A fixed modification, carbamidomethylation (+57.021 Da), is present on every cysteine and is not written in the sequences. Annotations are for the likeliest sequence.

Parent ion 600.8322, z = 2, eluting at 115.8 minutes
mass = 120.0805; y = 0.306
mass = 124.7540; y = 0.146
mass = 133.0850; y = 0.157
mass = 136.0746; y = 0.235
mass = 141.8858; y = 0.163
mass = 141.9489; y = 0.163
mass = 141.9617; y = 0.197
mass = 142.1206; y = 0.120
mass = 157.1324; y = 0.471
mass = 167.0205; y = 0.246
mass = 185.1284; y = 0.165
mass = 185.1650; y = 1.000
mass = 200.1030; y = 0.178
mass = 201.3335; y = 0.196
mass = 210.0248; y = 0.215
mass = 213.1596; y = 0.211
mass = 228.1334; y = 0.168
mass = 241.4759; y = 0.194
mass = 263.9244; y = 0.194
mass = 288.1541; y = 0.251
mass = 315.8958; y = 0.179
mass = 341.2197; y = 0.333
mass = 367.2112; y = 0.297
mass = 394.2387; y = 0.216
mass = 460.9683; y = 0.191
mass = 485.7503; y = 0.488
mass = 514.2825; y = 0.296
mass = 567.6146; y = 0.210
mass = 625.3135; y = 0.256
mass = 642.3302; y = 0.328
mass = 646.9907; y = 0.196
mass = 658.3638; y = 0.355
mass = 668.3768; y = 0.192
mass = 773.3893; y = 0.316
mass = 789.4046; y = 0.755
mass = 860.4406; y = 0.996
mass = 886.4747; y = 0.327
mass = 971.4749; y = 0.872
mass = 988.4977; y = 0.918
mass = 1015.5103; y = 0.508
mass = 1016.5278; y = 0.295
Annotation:
immonium F	120.0805
a2	185.1650
int(QA)	200.1030
b2	213.1596
int(VQ)	228.1334
b3	341.2197
y3	367.2112
b4-H2O	394.2387
y8-H2O 2+	485.7503
y4	514.2825
y5-NH3	625.3135
y5	642.3302
y6	789.4046
y7	860.4406
y8-NH3	971.4749
y8	988.4977
Best match: LVQAFQFTDK(+4.03)
Confidence: 99%
Modified residues: a SILAC label on K10 | Monoisotopic mass: 1199.6488 Da | Mass error: +0.8 ppm | Explained intensity: 56% | Bonds covered: 6 of 9 | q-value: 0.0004 | Protein match: Peroxiredoxin-1 (PRDX1, Q06830) | Species: Homo sapiens | Observed mass: 1199.650 Da | Order not fixed by the main ion series: L1-V2, T8-K10

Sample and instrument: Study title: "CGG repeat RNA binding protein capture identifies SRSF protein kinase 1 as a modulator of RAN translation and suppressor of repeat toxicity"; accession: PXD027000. The sample material stems from Homo sapiens. Recorded for this sample: strain: HEK293T; material: cells; extract: FLAG pull-down of PP7-tagged RNA. enzyme=trypsin. Spectra were recorded on Orbitrap Fusion using HCD fragmentation.